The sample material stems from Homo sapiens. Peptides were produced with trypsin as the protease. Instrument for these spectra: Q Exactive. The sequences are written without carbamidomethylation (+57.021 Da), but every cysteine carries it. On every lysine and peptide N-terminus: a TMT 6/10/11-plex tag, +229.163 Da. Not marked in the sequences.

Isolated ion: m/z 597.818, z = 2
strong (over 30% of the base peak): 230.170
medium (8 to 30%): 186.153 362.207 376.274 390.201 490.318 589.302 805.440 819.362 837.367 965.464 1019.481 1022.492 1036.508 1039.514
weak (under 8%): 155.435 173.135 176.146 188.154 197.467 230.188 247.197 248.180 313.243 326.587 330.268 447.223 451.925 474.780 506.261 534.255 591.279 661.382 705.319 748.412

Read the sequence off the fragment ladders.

Precursor: m/z 597.818; charge: 2+; neutral mass: 1193.621 Da.

y-ion ladder, read starting at the C-terminus, from H2O plus a proton (19.018):
y1 376.274: +357.256 = K(+229.16)
y2 490.318: +114.044 = N
y4 661.382: +171.064 = a gap that could be G + N
y5 748.412: +87.030 = S
y6 805.440: +57.028 = G
Intact peptide (MH+) less the final y ion: 389.19 = C(+57.02) with the terminal +229.16

b series, read from the N-terminus, starting from a proton (1.007):
b1 390.201: +389.194 = C(+57.02) with the terminal +229.16
b2 447.223: +57.022 = G
b3 534.255: +87.032 = S
b4 591.279: +57.024 = G
b5 705.319: +114.040 = N
b6 819.362: +114.043 = N
Going from the last b ion to the whole peptide (MH+ minus water): 357.26 = K(+229.16)

The peptide that matches is CGSGNNK, with a calculated mass of 1193.623 Da.

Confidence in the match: very strong, 99%
Ions assigned:
376.274: y(1)+
490.318: y(2)+
661.382: y(4)+
748.412: y(5)+
805.440: y(6)+
390.201: b(1)+
447.223: b(2)+
534.255: b(3)+
591.279: b(4)+
705.319: b(5)+
819.362: b(6)+
362.207: a(1)+
506.261: a(3)+
589.302: prec-NH3++
230.170: whole tag